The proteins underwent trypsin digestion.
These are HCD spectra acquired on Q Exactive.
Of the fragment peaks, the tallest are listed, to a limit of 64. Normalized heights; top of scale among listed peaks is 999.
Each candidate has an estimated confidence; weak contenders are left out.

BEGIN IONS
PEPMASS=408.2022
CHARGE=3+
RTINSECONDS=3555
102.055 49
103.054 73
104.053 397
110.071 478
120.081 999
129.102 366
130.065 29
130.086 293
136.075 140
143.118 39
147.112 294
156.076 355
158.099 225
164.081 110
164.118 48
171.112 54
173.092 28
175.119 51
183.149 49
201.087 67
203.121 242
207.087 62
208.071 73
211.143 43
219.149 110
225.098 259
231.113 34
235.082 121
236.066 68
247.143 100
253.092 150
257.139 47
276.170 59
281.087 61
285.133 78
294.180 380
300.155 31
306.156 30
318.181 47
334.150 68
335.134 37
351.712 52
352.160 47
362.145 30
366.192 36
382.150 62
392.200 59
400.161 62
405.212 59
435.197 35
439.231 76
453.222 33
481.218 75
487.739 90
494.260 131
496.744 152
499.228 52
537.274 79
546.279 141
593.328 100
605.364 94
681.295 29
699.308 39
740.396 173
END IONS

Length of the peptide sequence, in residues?
It has 10 residues.

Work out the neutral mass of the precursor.
1221.585 Da, found by subtracting 1.00728 from the m/z and multiplying the difference by 3.

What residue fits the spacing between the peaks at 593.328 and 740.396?
A difference of 147.068 is observed; it matches phenylalanine (F), residue mass 147.068.

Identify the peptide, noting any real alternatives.
MVN(deam)HFVAEFK
Confidence: near certain
Competing matches: none close

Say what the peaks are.
imm(E) 102.055; imm(M) 104.053; imm(H) 110.071; imm(F) 120.081; y1-H2O+ 129.102; y1-NH3+ 130.086; internal VA-CO 143.118; y1+ 147.112; internal VA 171.112; internal AE-CO 173.092; internal AE 201.087; a2+ 203.121; internal FV-CO 219.149; internal N(deam)H-CO 225.098; b2+ 231.113; internal FV 247.143; internal N(deam)H 253.092; internal HF-CO 257.139; y2-H2O+ 276.170; internal HF 285.133; y2+ 294.180; internal VAE 300.155; internal FVA 318.181; internal VN(deam)H 352.160; internal N(deam)HF 400.161; y3-H2O+ 405.212; y7++ 439.231; y8-H2O++ 487.739; y4+ 494.260; y8++ 496.744; internal VN(deam)HF 499.228; y9-H2O++ 537.274; y9++ 546.279; y5+ 593.328; y6+ 740.396

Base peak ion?
That's imm(F) at m/z 120.081, in other words the immonium ion of phenylalanine.